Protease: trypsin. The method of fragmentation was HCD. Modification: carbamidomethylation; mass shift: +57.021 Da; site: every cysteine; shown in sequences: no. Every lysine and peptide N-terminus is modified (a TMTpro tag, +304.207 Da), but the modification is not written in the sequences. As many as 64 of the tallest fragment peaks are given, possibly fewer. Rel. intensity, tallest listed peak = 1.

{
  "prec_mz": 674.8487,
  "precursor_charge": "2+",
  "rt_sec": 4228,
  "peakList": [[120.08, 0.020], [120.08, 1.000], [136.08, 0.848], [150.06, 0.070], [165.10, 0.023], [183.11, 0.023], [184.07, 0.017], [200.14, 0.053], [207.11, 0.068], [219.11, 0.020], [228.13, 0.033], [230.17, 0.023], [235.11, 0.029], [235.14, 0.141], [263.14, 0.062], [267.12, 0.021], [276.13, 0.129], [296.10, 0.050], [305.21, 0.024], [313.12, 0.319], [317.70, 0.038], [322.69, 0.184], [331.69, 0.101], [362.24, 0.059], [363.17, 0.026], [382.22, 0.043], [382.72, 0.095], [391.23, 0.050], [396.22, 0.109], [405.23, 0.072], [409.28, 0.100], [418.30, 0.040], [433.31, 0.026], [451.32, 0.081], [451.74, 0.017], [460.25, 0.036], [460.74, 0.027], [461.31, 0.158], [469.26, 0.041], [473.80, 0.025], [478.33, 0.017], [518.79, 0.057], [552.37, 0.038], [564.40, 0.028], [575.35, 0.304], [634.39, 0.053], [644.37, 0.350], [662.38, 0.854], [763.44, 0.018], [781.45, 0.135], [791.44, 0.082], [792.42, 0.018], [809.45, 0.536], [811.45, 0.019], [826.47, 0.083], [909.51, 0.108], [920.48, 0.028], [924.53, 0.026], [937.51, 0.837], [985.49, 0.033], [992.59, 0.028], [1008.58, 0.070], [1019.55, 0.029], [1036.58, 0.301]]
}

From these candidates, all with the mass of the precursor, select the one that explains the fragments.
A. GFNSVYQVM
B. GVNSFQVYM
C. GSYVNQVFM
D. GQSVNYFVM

GVNSFQVYM, listed as B.

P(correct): 99%
Fragment annotation: 150.06 (y1), 313.12 (y2), 362.24 (b1), 461.31 (b2), 575.35 (b3), 662.38 (b4), 809.45 (b5), 937.51 (b6), 1036.58 (b7), 644.37 (b4-H2O), 791.44 (b5-H2O), 792.42 (b5-NH3), 920.48 (b6-NH3), 1019.55 (b7-NH3), 433.31 (a2), 634.39 (a4), 781.45 (a5), 909.51 (a6), 1008.58 (a7), 200.14 (internal QV-CO), 207.11 (internal SF-CO), 228.13 (internal QV), 235.11 (internal SF), 235.14 (internal VY-CO), 263.14 (internal VY), 276.13 (internal FQ), 363.17 (internal SFQ), 120.08 (imm F), 136.08 (imm Y), 305.21 (intact tag)